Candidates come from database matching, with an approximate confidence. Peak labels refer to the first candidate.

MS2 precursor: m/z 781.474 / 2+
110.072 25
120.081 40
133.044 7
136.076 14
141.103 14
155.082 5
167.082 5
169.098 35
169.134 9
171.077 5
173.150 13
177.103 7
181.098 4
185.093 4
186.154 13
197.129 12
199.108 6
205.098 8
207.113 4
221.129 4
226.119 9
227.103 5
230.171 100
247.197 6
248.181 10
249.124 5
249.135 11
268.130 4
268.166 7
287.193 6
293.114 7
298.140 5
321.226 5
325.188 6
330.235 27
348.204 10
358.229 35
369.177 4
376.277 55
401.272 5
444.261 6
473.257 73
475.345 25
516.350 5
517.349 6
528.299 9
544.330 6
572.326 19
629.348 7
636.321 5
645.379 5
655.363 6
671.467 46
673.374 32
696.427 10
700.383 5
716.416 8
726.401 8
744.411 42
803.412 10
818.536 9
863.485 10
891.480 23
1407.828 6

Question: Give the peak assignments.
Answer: 120.08: Imm-F | 169.13: internal PV-CO | 197.13: internal PV | 230.17: intact tag | 330.24: a1 | 358.23: b1 | 376.28: y1 | 473.26: b2 | 475.35: y2 | 544.33: a3 | 572.33: b3 | 645.38: a4 | 655.36: b4-H2O | 671.47: y4 | 673.37: b4 | 716.42: a5 | 726.40: b5-H2O | 744.41: b5 | 818.54: y5 | 863.49: a6 | 891.48: b6

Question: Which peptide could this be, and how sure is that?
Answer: (tmt)-QN(deam)VTAFPVVK(tmt) - 98%

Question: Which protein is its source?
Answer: Thioredoxin domain-containing protein 16 (Txndc16, Q7TN22), residues 460 to 469.

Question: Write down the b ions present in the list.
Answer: b1, b2, b3, b4, b5 and b6.